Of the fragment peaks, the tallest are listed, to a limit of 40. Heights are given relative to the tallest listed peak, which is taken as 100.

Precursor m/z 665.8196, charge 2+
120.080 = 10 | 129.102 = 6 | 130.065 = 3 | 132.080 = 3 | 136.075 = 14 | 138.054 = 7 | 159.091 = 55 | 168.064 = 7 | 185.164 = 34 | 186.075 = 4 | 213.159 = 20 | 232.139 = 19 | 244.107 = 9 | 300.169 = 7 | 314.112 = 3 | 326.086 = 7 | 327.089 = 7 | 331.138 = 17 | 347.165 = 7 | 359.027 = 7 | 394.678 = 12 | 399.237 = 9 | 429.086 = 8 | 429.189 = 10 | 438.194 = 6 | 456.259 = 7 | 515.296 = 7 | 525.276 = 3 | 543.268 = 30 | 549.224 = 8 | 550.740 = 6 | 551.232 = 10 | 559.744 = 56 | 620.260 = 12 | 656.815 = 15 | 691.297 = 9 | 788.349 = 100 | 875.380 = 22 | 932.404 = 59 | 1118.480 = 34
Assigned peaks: 232.14: y(2) +GR, 347.17: y(3) +D, 549.22: y(5) +SD, 620.26: y(6) +A, 691.30: y(7) +A, 788.35: y(8) +P, 394.68: y(8)(2+), 875.38: y(9) +S, 438.19: y(9)(2+), 932.40: y(10) +G, 1118.48: y(11) +W, 559.74: y(11)(2+), 213.16: b(2) +VL, 399.24: b(3) +W, 456.26: b(4) +G, 429.19: y(9)-18(2+), 550.74: y(11)-18(2+), 551.23: y(11)-17(2+), 525.28: b(5)-18, 185.16: a(2), 656.82: parent-18(2+), 244.11: int WG, 300.17: int LW, 331.14: int WGS, 159.09: imm W
Likeliest peptide: VLWGSPAASDDGR
Confidence in the match: 0.99
Mods: none
Error: -5.0 ppm
Matched intensity: 82%
Source protein: Inter-alpha-trypsin inhibitor heavy chain H4 (ITIH4, Q14624)
Residues: 882-894
Precursor neutral mass: 1329.625 Da
Stretches of unproven order: V1-L2, S9-D10, G12-R13

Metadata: The sample originates from Homo sapiens. The sample: material: urine. Fragmentation mode: HCD.